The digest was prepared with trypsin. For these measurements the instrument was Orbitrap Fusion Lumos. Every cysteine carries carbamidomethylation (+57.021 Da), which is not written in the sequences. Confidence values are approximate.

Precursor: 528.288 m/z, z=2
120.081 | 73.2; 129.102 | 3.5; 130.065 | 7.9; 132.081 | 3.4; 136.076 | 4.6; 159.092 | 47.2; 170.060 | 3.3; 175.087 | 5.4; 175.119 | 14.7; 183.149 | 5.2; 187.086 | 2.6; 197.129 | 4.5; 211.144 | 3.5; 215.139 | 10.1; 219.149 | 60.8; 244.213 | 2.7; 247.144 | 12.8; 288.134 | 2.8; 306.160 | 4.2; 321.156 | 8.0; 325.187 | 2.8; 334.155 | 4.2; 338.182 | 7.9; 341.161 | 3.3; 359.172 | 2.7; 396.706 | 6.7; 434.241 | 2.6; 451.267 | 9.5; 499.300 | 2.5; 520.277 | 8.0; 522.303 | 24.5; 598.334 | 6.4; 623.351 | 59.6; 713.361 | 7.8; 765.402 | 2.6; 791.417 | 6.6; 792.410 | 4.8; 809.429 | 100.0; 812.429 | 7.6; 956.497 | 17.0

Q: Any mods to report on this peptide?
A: No.

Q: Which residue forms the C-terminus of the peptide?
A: That is arginine (R).

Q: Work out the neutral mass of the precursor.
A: Using (m/z − 1.00728) × 2, the mass is 1054.561 Da.

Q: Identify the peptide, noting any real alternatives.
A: VFWTAIYR
Conf.: almost certain

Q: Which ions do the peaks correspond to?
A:
809.429,y6
120.081,immonium F
219.149,a2
623.351,y5
159.092,immonium W
522.303,y4
956.497,y7
175.119,y1
247.144,b2
451.267,y3
321.156,y2-NH3
338.182,y2
396.706,y6-NH3²⁺
791.417,y6-H2O
792.410,y6-NH3
136.076,immonium Y
334.155,internal FW
306.160,internal FW-CO
341.161,internal WTA-H2O
288.134,internal WT
359.172,internal WTA
434.241,y3-NH3

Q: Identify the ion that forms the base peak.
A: That peak, m/z 809.429, is y6: the last 6 residues (WTAIYR), charge 1+.